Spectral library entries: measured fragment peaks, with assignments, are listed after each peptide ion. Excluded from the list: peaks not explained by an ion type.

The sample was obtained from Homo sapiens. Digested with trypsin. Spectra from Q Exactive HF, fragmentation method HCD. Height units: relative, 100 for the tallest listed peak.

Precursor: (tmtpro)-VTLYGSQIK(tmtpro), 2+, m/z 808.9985
(305.2147, 43) (whole tag)
(376.2883, 28) (a1)
(404.2834, 74) (b1)
(451.3205, 100) (y1)
(487.3209, 4) (b2-H2O)
(505.3310, 37) (b2)
(564.4048, 45) (y2)
(590.4210, 8) (a3)
(600.4049, 9) (b3-H2O)
(618.4155, 37) (b3)
(675.4400, 4) (y3-NH3)
(692.4643, 11) (y3)
(753.4841, 8) (a4)
(779.4983, 11) (y4)
(781.4796, 29) (b4)
(799.9929, 5) (prec-H2O^2)
(836.5180, 37) (y5)
(838.5051, 13) (b5)
(925.5349, 12) (b6)
(999.5820, 28) (y6)
(1035.5835, 7) (b7-H2O)
(1053.6011, 18) (b7)
(1112.6686, 10) (y7)
(1166.6760, 11) (b8)
(1213.7131, 23) (y8)
How sure: high, 99%

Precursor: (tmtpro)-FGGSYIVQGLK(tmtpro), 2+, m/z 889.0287
(305.2147, 38) (whole tag)
(424.2882, 16) (a1)
(451.3206, 100) (y1)
(452.2836, 43) (b1)
(509.3044, 12) (b2)
(564.4046, 19) (y2)
(566.3250, 11) (b3)
(621.4264, 55) (y3)
(625.3625, 6) (a4)
(653.3583, 22) (b4)
(731.4753, 6) (y4-H2O)
(732.4590, 21) (y4-NH3)
(749.4849, 41) (y4)
(788.4297, 18) (a5)
(798.4126, 8) (b5-H2O)
(816.4227, 56) (b5)
(848.5536, 37) (y5)
(880.5215, 11) (prec-NH3^2)
(901.5110, 12) (a6)
(929.5074, 62) (b6)
(961.6428, 13) (y6)
(1028.5757, 45) (b7)
(1124.7100, 6) (y7)
(1156.6333, 24) (b8)
(1213.6543, 12) (b9)
(1325.7731, 12) (y10)
(1326.7513, 19) (b10)
How sure: high, 99%

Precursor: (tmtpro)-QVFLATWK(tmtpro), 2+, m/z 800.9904
(120.0813, 2) (immonium F)
(159.0921, 3) (immonium W)
(247.1442, 2) (internal-VF)
(305.2145, 26) (whole tag)
(405.2785, 16) (a1)
(431.2661, 2) (internal-VFLA)
(433.2735, 100) (b1)
(451.3205, 59) (y1)
(504.3478, 16) (a2)
(532.3423, 59) (b2)
(637.4004, 47) (y2)
(651.4156, 12) (a3)
(679.4109, 69) (b3)
(720.4359, 2) (y3-H2O)
(738.4478, 47) (y3)
(764.4993, 9) (a4)
(791.4788, 4) (y4-H2O)
(792.4960, 53) (b4)
(809.4857, 39) (y4)
(863.5328, 46) (b5)
(922.5707, 20) (y5)
(936.5842, 3) (a6)
(946.5708, 13) (b6-H2O)
(964.5805, 27) (b6)
(1069.6387, 21) (y6)
(1122.6647, 3) (a7)
(1132.6544, 5) (b7-H2O)
(1150.6561, 2) (b7)
(1151.6710, 3) (y7-NH3)
(1168.7062, 13) (y7)
How sure: high, 99%

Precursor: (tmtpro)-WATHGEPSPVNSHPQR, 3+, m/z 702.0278
(110.0718, 93) (immonium H)
(157.0976, 8) (internal-PS-CO)
(169.1338, 9) (internal-PV-CO)
(175.1193, 14) (y1)
(185.0924, 8) (internal-PS)
(195.0881, 11) (internal-HG)
(197.1287, 4) (internal-PV)
(226.1185, 4) (internal-PQ)
(239.1142, 3) (internal-TH)
(305.2148, 6) (whole tag)
(306.1202, 8) (internal-HGE-H2O)
(324.1306, 9) (internal-HGE)
(383.2042, 8) (y3-NH3)
(391.7175, 13) (b4-H2O^2)
(400.2309, 37) (y3)
(400.7228, 28) (b4^2)
(420.2274, 4) (b5-H2O^2)
(429.2336, 56) (b5^2)
(463.2999, 4) (a1)
(467.7470, 23) (y8^2)
(491.2946, 17) (b1)
(493.7551, 52) (b6^2)
(511.2631, 5) (y9^2)
(535.2626, 4) (internal-PVNSH)
(537.2907, 9) (y4)
(542.2820, 5) (b7^2)
(559.7896, 7) (y10^2)
(562.3322, 29) (b2)
(576.7924, 7) (b8-H2O^2)
(585.7974, 3) (b8^2)
(624.3228, 11) (y5)
(635.3827, 6) (a3)
(645.3693, 19) (b3-H2O)
(663.3799, 66) (b3)
(738.3654, 23) (y6)
(772.4467, 4) (a4)
(800.4393, 10) (b4)
(837.4352, 10) (y7)
(857.4598, 8) (b5)
(917.4614, 5) (y8-NH3)
(934.4877, 49) (y8)
(958.5076, 8) (a6)
(986.5037, 19) (b6)
(1021.5198, 18) (y9)
(1100.5563, 5) (y10-H2O)
(1101.5511, 9) (y10-NH3)
(1118.5721, 100) (y10)
(1247.6167, 6) (y11)
(1287.6211, 4) (y12-NH3)
(1304.6354, 21) (y12)
How sure: high, 99%

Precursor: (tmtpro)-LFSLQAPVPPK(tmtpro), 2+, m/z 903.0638
(169.1339, 2) (internal-PV-CO)
(197.1288, 2) (internal-PV)
(305.2146, 9) (whole tag)
(390.3037, 7) (a1)
(418.2987, 22) (b1)
(451.3203, 32) (y1)
(537.3733, 2) (a2)
(548.3734, 16) (y2)
(565.3676, 11) (b2)
(624.4054, 2) (a3)
(627.4156, 3) (y3-H2O)
(634.3893, 3) (b3-H2O)
(645.4264, 100) (y3)
(652.3996, 16) (b3)
(737.4891, 4) (a4)
(744.4952, 2) (y4)
(747.4734, 4) (b4-H2O)
(765.4841, 12) (b4)
(841.5486, 7) (y5)
(865.5485, 4) (a5)
(893.5430, 25) (b5)
(912.5892, 4) (y6)
(936.5877, 2) (a6)
(946.5715, 1) (b6-H2O)
(964.5803, 26) (b6)
(1023.6200, 1) (y7-NH3)
(1061.6339, 3) (b7)
(1132.7072, 3) (a8)
(1160.7021, 10) (b8)
How sure: high, 99%